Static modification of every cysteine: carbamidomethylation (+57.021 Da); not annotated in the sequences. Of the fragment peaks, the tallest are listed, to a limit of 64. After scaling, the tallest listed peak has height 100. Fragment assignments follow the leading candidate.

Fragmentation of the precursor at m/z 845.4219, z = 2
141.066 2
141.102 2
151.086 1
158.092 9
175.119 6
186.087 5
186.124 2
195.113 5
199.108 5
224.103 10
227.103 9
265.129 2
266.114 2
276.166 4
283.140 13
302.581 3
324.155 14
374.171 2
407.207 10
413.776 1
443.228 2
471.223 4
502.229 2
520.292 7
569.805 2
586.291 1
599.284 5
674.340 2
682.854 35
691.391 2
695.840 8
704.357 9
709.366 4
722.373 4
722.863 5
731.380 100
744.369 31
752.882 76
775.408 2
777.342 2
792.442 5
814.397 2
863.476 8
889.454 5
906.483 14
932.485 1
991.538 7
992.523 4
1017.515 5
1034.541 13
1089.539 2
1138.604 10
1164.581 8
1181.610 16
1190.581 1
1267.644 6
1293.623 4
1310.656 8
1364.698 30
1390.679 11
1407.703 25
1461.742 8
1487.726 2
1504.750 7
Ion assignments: {"y12 2+": 752.88, "y12-NH3 2+": 744.37, "y11": 1407.70, "y9": 1181.61, "y7": 906.48, "int PPE": 324.16, "b3": 283.14, "y8": 1034.54, "y11-NH3": 1390.68, "y3": 407.21, "int PE": 227.10, "y11 2+": 704.36, "a2": 158.09, "y10": 1310.66, "y11-NH3 2+": 695.84, "y9-NH3": 1164.58, "y4": 520.29, "y12": 1504.75, "y1": 175.12, "int PE-CO": 199.11, "int PPEFQ": 599.28, "b2": 186.09, "int PP": 195.11, "y7-NH3": 889.45, "y6": 792.44, "y8-NH3": 1017.52, "y2": 276.17, "y10-NH3": 1293.62, "int PPEF": 471.22, "y12-NH3": 1487.73, "y5": 691.39, "int PEFQ": 502.23, "b3-H2O": 265.13, "y6-NH3": 775.41, "int PEF": 374.17, "b3-NH3": 266.11}
Candidate sequences:
* NAPPEFQNTK(+43.01)LMTR 90%
Formula: C72H116N22O23S
Matched intensity: 58%
Bond coverage: 12 of 13
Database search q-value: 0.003
From protein: Oxygen-evolving enhancer protein 1, chloroplastic (KK1_012998, A0A151TI42)
Measured neutral mass: 1688.829 Da

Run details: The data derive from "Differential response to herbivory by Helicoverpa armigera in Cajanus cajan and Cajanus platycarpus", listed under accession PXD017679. Sample origin: Cajanus cajan. Recorded for this sample: material: leaf. The protease here was trypsin. Spectra from Q Exactive HF.